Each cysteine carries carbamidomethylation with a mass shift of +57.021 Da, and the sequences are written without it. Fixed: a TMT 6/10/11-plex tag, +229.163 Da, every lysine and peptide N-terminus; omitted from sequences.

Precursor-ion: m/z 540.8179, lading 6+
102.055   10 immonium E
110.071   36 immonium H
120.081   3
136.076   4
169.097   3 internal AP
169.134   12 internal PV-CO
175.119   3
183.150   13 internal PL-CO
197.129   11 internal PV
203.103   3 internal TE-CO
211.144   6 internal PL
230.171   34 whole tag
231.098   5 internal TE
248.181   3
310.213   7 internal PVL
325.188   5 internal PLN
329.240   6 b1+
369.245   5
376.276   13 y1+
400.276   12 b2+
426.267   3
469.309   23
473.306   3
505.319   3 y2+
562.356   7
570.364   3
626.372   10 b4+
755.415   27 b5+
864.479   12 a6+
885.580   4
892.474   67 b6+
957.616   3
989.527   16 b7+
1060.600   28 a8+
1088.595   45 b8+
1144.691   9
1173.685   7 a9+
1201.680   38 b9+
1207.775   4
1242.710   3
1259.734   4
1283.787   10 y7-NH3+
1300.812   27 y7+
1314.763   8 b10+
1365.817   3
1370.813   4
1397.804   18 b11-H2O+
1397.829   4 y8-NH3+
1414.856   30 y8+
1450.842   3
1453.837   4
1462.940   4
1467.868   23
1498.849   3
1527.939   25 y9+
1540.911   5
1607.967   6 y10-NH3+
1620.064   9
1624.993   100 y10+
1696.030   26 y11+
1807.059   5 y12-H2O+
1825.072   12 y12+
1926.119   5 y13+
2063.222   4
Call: VAPEEHPVLLTEAPLNPKANREK
Confidence: very high
Runners-up: nothing close
Modified residues: only the fixed ones
Error: -0.3 ppm
Intensity explained: 83%
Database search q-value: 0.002

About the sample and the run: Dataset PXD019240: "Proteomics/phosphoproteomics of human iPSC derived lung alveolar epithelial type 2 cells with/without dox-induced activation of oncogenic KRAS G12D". Material from Homo sapiens was analysed. Sample conditions: strain: iPSC line with NKX2-1 GFP and SFTPC tdTomato reporters; material: iPSC-derived alveolar epithelial type 2 cells; genotype: doxycycline-inducible KRAS G12D in AAVS1; extract: whole proteome; tmt mix: doxycycline vs vehicle. Digested with trypsin. The instrument in this experiment was Q Exactive HF-X. These are deconvoluted peaks, so an ion of higher charge, the precursor included, can appear at its 1+ m/z.